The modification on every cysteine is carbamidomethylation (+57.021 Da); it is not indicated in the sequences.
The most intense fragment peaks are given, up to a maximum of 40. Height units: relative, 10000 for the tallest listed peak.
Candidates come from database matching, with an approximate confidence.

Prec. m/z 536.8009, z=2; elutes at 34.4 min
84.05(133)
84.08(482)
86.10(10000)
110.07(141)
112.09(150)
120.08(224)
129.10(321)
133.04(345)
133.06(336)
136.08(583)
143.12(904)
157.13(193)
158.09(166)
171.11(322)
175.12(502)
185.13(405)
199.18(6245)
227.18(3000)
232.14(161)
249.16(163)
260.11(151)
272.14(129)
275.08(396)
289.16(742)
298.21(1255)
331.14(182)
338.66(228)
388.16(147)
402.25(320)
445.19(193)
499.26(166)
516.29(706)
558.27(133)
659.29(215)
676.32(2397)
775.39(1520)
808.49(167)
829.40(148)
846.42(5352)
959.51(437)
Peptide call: IIAVCNIGGR (99%)
PTMs: only the fixed ones
Molecular formula: C45H81N15O13S
Error: +1.3 ppm
Bond coverage: 9 of 9
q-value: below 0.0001
Protein: 60S ribosomal protein L23 (rpl14, B7GDH3)
Taxon: Phaeodactylum tricornutum
Observed mass: 1071.587 Da
Labelled peaks:
- y1, 175.12
- y2, 232.14
- y3, 289.16
- y4, 402.25
- y5, 516.29
- y6, 676.32
- y6^2+, 338.66
- y7, 775.39
- y8, 846.42
- y9, 959.51
- b2, 227.18
- b3, 298.21
- y1-NH3, 158.09
- y3-NH3, 272.14
- y5-NH3, 499.26
- y6-NH3, 659.29
- y8-NH3, 829.40
- a2, 199.18
- internal AV-CO, 143.12
- internal IA-CO, 157.13
- internal AV, 171.11
- internal IA, 185.13
- internal VC, 260.11
- internal CN, 275.08
- internal AVC, 331.14
- internal AVCN, 445.19
- L/I immonium, 86.10
- R-NH3 immonium, 112.09
- C(cam) immonium, 133.04

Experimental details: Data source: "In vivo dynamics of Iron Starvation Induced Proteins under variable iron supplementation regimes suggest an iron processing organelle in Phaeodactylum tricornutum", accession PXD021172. Organism: Phaeodactylum tricornutum. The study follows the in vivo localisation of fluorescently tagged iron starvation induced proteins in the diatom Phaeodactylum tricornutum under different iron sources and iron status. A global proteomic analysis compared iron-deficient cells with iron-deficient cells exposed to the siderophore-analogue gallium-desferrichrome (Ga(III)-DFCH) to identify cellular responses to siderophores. Recorded for this sample: material: cells. The peptides come from proteins digested with trypsin. Which instrument? Q Exactive Plus.